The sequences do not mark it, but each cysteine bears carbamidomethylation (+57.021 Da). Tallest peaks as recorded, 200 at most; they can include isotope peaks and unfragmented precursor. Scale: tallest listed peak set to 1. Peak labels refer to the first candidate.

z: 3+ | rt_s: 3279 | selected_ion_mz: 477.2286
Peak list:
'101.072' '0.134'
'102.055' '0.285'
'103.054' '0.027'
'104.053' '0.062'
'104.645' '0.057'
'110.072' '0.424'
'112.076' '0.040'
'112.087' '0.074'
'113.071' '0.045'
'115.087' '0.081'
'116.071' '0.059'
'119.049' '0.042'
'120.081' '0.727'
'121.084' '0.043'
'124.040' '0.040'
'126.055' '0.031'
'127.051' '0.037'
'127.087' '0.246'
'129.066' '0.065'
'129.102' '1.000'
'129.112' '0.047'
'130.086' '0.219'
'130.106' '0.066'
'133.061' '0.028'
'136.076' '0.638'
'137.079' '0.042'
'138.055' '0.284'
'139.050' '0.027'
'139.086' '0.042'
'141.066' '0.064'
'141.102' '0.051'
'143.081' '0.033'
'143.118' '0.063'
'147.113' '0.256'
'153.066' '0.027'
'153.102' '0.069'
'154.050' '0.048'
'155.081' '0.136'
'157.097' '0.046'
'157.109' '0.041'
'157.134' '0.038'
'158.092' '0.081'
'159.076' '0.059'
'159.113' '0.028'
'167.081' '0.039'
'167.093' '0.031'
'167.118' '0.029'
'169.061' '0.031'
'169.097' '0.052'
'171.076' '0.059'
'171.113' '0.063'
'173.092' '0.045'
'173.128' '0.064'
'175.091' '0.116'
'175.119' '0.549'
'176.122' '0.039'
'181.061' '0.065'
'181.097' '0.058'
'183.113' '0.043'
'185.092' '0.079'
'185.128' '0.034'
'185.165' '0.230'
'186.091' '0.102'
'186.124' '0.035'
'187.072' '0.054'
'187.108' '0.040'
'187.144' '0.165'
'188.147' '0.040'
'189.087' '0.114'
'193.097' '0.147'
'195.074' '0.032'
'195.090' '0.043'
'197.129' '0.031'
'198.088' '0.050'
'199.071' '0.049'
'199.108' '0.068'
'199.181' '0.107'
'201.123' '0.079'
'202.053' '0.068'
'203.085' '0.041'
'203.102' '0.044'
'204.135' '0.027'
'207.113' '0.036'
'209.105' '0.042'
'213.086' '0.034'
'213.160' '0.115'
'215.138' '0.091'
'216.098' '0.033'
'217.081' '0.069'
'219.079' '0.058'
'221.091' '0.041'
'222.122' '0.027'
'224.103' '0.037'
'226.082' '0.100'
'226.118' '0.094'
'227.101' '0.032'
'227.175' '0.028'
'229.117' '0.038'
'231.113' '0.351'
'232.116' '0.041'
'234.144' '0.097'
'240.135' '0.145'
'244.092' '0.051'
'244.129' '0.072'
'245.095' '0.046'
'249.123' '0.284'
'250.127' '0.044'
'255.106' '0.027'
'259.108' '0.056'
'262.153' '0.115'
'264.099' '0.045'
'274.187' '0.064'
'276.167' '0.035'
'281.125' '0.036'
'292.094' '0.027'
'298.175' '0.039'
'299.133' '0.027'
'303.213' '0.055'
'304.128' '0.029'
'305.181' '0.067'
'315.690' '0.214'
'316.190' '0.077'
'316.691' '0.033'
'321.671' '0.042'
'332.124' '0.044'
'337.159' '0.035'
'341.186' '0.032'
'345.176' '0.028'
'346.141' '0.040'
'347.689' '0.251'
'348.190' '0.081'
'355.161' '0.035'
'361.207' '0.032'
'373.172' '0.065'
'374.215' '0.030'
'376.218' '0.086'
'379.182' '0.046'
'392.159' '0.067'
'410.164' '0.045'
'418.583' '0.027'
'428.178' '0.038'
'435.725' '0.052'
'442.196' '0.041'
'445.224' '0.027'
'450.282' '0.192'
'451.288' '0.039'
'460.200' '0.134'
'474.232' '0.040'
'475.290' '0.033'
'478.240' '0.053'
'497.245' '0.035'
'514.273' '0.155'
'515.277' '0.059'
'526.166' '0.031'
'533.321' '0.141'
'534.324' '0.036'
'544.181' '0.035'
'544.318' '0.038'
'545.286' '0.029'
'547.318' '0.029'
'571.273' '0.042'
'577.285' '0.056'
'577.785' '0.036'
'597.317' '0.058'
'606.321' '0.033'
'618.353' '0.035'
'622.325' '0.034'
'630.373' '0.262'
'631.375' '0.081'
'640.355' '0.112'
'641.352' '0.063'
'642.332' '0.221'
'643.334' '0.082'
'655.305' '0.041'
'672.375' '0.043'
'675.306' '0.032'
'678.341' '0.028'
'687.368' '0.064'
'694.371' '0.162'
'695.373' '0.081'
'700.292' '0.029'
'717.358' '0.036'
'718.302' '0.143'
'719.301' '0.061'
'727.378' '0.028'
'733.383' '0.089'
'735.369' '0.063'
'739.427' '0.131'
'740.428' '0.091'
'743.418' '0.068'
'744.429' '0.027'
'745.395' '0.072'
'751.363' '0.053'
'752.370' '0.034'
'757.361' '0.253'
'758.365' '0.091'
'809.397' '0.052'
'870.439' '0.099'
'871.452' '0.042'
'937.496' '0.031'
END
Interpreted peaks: 175.119 -> y1 +R; 303.213 -> y2 +K; 450.282 -> y3 +F; 597.317 -> y4 +M[Oxidation]; 694.371 -> y5 +P; 347.689 -> y5²⁺; 809.397 -> y6 +D; 937.496 -> y7 +K; 577.285 -> y9²⁺ +SE; 157.109 -> y1-H2O; 158.092 -> y1-NH3; 533.321 -> y4-CH4SO; 630.373 -> y5-CH4SO; 315.690 -> y5-CH4SO²⁺; 745.395 -> y6-CH4SO; 545.286 -> y9-CH4SO²⁺; 259.108 -> b2-H2O; 346.141 -> b3-H2O; 718.302 -> b6-H2O; 102.055 -> a1; 249.123 -> a2; 345.176 -> internal SEK; 355.161 -> internal EKD-H2O; 373.172 -> internal EKD; 104.053 -> imm. M; 112.087 -> imm. R-NH3; 120.081 -> imm. F; 129.112 -> imm. R; 121.084 -> imm. F isotope; 176.122 -> y1 isotope; 250.127 -> a2 isotope; 316.190 -> y5-CH4SO²⁺ isotope; 316.691 -> y5-CH4SO²⁺ 2nd isotope; 348.190 -> y5²⁺ isotope; 451.288 -> y3 isotope; 534.324 -> y4-CH4SO isotope; 577.785 -> y9²⁺ isotope; 631.375 -> y5-CH4SO isotope; 695.373 -> y5 isotope; 719.301 -> b6-H2O isotope
Sequences that fit:
1. EFSEKDPM[Oxidation]FKR, confident, 99%
Mods: oxidation on M8 | Chemical formula: C63H96N16O20S | Precursor error: -4.7 ppm | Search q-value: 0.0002 | Source protein: ABC transporter, substrate-binding protein, family 7 (L490_1942, A0ABR4RFF2) | Position in protein: 320-330 | Species: Bordetella bronchiseptica | Order not shown by the fragments: E1-F2, S3-E4
Probable co-eluting peptide: EGYAAGHAQGLAAGR, 3+, precursor 476.91. Ions: 187.072 -> b2; 374.215 -> y4; 544.318 -> y6; 672.375 -> y7; 743.418 -> y8

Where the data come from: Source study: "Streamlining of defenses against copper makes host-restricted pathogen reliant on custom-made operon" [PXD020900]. The sample derives from Bordetella bronchiseptica. Sample conditions: material: cells; medium: Stainer-Scholte medium. Digestion protease: trypsin. The instrument in this experiment was Q Exactive.